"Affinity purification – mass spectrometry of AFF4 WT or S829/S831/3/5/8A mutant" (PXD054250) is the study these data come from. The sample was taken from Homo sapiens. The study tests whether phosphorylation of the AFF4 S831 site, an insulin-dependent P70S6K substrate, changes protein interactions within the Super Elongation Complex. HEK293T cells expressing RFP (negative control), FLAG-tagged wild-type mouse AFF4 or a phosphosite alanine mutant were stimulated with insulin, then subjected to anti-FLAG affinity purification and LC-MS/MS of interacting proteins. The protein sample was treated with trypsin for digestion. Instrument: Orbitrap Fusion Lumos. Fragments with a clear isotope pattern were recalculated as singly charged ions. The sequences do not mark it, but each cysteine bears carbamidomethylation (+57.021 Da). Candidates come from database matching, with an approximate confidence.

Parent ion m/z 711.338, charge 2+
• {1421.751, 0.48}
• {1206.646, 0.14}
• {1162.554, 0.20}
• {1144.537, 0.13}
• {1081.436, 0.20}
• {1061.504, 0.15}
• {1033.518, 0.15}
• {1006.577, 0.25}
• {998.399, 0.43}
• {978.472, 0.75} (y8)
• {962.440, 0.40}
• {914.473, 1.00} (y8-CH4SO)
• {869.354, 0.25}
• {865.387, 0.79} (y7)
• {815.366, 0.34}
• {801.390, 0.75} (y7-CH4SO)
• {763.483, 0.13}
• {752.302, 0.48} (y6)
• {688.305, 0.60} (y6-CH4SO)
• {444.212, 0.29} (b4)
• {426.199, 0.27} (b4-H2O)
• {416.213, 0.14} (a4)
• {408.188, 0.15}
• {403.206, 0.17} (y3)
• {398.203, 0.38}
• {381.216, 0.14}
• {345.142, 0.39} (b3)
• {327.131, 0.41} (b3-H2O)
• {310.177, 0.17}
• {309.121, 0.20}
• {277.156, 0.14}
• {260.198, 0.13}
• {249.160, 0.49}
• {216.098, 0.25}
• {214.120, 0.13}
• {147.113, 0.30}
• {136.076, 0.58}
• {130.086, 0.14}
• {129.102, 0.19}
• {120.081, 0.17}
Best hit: ETNVILSM(ox)DNNR - highly likely
PTMs: oxidation on M8 | Elemental formula: C56H96N18O23S | Matched intensity: 47% | Neutral mass: 1420.661 Da